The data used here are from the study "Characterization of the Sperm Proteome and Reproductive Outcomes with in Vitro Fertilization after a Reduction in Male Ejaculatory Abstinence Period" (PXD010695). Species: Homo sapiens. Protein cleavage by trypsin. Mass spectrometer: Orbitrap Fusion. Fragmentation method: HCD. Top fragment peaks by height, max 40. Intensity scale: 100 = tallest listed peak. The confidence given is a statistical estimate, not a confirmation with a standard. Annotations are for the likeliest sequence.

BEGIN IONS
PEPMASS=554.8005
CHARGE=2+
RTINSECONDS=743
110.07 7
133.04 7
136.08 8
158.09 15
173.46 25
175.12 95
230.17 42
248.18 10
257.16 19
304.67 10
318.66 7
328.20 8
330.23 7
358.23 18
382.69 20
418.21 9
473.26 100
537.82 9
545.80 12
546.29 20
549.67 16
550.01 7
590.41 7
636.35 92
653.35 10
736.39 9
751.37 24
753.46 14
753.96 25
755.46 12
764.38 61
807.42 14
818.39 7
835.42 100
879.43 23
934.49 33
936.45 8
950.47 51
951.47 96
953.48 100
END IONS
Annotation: y1 175.12, y5 636.35, y6 751.37, b1 358.23, b2 473.26, b4 764.38, b5 835.42, b6 934.49, y1-NH3 158.09, y2-NH3 257.16, y3-NH3 328.20, b5-NH3 818.39, a1 330.23, a4 736.39, a5 807.42, precursor-H2O(2+) 545.80, precursor-NH3(2+) 546.29, immonium Y 136.08, intact tag 230.17
Possible sequences:
1. (+229.16)-QDYQAVR	high, 99%
Modified residues: a TMT 6/10/11-plex tag on the N-terminus | Elemental formula: C45[13C]4H78N13[15N]O15 | Bond coverage: 5 of 6 | Protein's organism: Homo sapiens | Precursor neutral mass: 1107.586 Da